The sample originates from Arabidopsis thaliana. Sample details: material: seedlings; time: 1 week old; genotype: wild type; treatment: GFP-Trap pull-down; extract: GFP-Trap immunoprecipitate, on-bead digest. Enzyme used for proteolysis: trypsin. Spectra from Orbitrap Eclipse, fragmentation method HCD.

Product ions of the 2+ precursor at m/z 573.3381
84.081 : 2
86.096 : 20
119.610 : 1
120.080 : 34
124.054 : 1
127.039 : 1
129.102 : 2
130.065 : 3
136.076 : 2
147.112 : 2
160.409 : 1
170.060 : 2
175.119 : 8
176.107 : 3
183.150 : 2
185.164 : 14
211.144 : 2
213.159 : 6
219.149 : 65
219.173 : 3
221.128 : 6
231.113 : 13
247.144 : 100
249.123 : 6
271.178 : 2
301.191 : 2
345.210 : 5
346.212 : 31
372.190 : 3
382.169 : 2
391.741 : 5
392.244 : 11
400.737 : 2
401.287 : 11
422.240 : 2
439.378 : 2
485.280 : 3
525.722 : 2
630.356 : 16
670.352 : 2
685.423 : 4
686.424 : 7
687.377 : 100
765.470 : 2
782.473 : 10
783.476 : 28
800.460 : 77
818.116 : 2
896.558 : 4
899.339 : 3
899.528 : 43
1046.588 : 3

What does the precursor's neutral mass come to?
1144.662 Da; that is (m/z − 1.00728) times 2.

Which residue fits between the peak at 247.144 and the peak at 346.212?
Observed 99.068, residue mass 99.068, matched to valine (V).

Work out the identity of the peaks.
175.12 is y1, 401.29 is y3, 687.38 is y7, 800.46 is y8, 400.74 is y8^2+, 899.53 is y9, 1046.59 is y10, 247.14 is b2, 346.21 is b3, 630.36 is b7, 271.18 is y2-NH3, 670.35 is y7-NH3, 219.15 is a2, 185.16 is int. VI-CO, 213.16 is int. VI, 86.10 is imm(L/I), 120.08 is imm(F)

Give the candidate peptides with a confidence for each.
VFVIGGGDILR (almost certain)

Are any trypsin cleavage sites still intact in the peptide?
Count: 0.

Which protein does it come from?
Bifunctional dihydrofolate reductase-thymidylate synthase 1 (THY-1, Q05762), residues 131 to 141 (shared; other genes: 7).

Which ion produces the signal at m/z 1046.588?
At m/z 1046.588: y10, corresponding to the last 10 residues (FVIGGGDILR), charge 1+.

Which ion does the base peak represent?
m/z 687.377 is assigned as y7, that is, the last 7 residues (GGGDILR), charge 1+.